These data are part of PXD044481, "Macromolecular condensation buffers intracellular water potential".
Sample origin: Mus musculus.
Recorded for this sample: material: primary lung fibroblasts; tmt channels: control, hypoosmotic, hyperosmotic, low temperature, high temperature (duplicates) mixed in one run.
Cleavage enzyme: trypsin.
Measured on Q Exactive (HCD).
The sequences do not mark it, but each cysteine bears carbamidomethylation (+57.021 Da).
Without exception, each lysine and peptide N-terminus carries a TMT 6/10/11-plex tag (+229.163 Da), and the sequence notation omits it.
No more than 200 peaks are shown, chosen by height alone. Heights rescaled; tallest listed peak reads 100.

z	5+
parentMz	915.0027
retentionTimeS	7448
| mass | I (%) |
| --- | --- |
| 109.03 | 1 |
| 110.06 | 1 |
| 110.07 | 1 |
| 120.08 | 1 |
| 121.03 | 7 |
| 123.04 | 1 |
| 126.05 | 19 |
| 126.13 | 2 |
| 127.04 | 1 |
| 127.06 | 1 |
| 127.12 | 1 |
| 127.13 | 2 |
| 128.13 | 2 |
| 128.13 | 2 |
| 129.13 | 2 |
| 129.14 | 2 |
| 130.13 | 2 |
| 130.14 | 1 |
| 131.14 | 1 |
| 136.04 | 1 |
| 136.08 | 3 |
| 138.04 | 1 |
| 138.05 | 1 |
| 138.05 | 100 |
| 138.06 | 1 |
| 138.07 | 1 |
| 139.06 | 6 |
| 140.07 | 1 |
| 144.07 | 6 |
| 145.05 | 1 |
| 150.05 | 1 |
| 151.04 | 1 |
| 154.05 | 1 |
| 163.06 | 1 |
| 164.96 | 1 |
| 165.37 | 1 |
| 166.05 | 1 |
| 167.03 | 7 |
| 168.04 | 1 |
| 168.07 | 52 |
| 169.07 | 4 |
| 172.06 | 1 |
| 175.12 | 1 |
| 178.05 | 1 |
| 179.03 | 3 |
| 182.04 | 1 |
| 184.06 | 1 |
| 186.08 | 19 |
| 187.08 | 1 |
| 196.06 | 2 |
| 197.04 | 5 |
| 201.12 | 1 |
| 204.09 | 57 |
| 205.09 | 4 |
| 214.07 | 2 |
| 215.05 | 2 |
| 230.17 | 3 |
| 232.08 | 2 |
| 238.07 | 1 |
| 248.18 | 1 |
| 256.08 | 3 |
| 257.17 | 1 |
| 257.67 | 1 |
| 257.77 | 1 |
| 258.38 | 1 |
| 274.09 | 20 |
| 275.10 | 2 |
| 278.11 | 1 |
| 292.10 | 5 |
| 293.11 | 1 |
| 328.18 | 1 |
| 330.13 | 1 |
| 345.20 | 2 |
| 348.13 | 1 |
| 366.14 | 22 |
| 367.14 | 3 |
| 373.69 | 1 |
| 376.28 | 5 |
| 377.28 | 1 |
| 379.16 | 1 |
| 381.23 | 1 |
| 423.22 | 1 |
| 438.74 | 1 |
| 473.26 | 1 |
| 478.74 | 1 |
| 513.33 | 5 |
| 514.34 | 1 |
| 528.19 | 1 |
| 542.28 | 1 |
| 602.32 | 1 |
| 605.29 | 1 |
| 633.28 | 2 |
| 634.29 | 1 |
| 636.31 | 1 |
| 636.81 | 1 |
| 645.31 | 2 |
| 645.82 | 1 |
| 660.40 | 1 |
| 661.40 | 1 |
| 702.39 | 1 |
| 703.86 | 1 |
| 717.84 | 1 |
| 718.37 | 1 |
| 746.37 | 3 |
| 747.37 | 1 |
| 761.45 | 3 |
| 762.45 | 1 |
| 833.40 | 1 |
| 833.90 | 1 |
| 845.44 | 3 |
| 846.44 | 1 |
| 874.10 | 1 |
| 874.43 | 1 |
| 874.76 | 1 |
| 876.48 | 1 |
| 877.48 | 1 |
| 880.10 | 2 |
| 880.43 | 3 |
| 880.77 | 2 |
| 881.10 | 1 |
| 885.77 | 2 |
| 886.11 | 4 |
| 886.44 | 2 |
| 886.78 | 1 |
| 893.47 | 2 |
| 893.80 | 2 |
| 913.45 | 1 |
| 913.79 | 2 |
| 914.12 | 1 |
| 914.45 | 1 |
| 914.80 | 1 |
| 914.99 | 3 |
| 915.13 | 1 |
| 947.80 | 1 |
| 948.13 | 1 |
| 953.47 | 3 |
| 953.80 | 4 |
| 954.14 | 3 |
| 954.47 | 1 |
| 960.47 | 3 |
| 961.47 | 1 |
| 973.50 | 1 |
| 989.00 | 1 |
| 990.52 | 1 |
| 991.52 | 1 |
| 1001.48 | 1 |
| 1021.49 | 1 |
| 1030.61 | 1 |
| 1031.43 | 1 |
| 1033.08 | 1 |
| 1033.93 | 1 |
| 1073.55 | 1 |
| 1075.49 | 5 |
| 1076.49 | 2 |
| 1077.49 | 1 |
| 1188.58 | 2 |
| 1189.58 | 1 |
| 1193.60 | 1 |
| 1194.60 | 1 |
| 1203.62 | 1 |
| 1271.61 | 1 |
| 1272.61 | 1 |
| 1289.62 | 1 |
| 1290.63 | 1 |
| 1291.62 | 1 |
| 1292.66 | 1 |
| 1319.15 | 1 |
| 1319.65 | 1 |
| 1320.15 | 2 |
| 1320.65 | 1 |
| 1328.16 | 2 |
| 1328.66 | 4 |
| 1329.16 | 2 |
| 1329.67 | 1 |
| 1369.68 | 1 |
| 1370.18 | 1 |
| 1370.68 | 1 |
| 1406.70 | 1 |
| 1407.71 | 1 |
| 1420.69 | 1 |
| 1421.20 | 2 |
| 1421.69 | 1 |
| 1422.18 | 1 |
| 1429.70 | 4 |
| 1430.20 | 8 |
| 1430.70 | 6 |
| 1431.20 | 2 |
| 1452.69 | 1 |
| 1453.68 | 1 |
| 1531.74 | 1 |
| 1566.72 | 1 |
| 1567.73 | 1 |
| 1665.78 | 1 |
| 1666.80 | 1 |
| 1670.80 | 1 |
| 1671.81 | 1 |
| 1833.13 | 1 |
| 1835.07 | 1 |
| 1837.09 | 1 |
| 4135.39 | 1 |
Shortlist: {"DQCIVDDITYNVN(+1913.68)DTFHK as its M+2 isotope": "highly likely, 90%"}
Chemical formula: C183[13C]8H300N32[15N]2O91S
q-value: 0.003
From protein: Fibronectin (Fn1, P11276)
Organism: Mus musculus
Neutral mass: 4569.977 Da (M+2 peak)
Stretches of unproven order: Q2-C3, Y10-V12
What each peak is:
138.05,HexNAc fragment
204.09,HexNAc
168.07,HexNAc-2H2O
366.14,HexHexNAc
274.09,NeuAc-H2O
186.08,HexNAc-H2O
1430.20,Y1 2+ isotope
139.06,HexNAc fragment isotope
1430.70,Y1 2+ 2nd isotope
144.07,HexNAc fragment
1075.49,b7
376.28,y1
292.10,NeuAc
513.33,y2
953.80,Y1 3+ isotope
1429.70,Y1 2+
205.09,HexNAc isotope
1328.66,Y0 2+ isotope
169.07,HexNAc-2H2O isotope
886.11,Y0 3+ isotope
230.17,cleaved tag
746.37,b4
367.14,HexHexNAc isotope
960.47,b6
954.14,Y1 3+ 2nd isotope
761.45,y4
953.47,Y1 3+
136.08,imm Y
845.44,b5
886.44,Y0 3+ 2nd isotope
1188.58,b8
1076.49,b7 isotope
633.28,b3
1329.16,Y0 2+ 2nd isotope
885.77,Y0 3+
128.13,reporter
1328.16,Y0 2+
1431.20,Y1 2+ 3rd isotope
129.13,reporter
345.20,b1
127.13,reporter
129.14,reporter
126.13,reporter
275.10,NeuAc-H2O isotope
130.13,reporter
128.13,reporter
127.12,reporter
961.47,b6 isotope
1289.62,b9
660.40,y3
257.17,y2 2+
876.48,y5
954.47,Y1 3+ 3rd isotope
187.08,HexNAc-H2O isotope
1189.58,b8 isotope
886.78,Y0 3+ 3rd isotope
747.37,b4 isotope
990.52,y6
130.14,reporter
1329.67,Y0 2+ 3rd isotope
514.34,y2 isotope
1077.49,b7 2nd isotope
762.45,y4 isotope
377.28,y1 isotope
846.44,b5 isotope
1290.63,b9 isotope
330.13,int. VDD
718.37,a4
257.67,y2 2+ isotope
634.29,b3 isotope
131.14,reporter
991.52,y6 isotope
328.18,int. IVD
379.16,int. TYN
278.11,int. YN
293.11,NeuAc isotope
877.48,y5 isotope